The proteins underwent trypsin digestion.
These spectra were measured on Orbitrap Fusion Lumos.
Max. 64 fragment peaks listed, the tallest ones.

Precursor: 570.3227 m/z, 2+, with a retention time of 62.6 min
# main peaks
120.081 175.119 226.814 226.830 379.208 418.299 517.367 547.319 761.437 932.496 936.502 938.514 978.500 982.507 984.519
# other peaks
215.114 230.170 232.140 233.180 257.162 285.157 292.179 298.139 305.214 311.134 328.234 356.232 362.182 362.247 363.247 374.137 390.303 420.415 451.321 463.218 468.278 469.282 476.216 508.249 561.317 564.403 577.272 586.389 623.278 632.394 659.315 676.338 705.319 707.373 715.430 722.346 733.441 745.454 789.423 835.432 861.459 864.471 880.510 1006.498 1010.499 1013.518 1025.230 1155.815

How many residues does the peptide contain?
Length: 7 residues.

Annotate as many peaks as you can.
imm F = 120.08 | y1 = 175.12 | y2-NH3 = 215.11 | y2 = 232.14 | whole tag = 305.21 | y3-NH3 = 362.18 | y3 = 379.21 | a1 = 390.30 | b1 = 418.30 | y4 = 508.25 | b2 = 517.37 | precursor-H2O^2+ = 561.32 | y5 = 623.28 | b3 = 632.39 | y6-NH3 = 705.32 | y6 = 722.35 | a4 = 733.44 | b4 = 761.44

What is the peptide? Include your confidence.
#1 [+304.2071]-IVS[+27.9949]EFGR - 0.90